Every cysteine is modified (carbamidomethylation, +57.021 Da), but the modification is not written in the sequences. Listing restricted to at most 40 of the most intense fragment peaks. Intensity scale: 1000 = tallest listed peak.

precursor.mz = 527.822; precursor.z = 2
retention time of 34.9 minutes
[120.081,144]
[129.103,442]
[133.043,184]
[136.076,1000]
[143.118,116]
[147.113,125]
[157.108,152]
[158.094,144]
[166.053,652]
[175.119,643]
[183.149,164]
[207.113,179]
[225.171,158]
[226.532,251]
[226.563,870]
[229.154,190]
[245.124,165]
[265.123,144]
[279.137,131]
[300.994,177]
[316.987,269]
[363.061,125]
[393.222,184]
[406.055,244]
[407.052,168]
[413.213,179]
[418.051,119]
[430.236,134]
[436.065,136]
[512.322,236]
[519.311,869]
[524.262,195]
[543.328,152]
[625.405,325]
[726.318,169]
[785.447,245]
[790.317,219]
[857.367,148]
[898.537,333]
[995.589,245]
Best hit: RIIEIPASR
Probability correct: 99%
PTMs: none
Calculated mass: 1053.6295 Da
Source protein: Pyruvate oxidoreductase subunit gamma (CBS1_03130, A0ABX5QRW0)
Protein positions: 114-122
Fragment assignments: 175.12 y1, 430.24 y4, 543.33 y5, 785.45 y7, 393.22 y7^2+, 898.54 y8, 512.32 b4, 625.41 b5, 157.11 y1-H2O, 158.09 y1-NH3, 245.12 y2-NH3, 413.21 y4-NH3, 207.11 y4-NH3^2+, 519.31 precursor-NH3^2+

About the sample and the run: This sample is of Fervidobacterium changbaicum origin. The sample: strain: CBS-1; genome: CP026721. Proteolysis was carried out with trypsin. The data come from Orbitrap Exploris 480.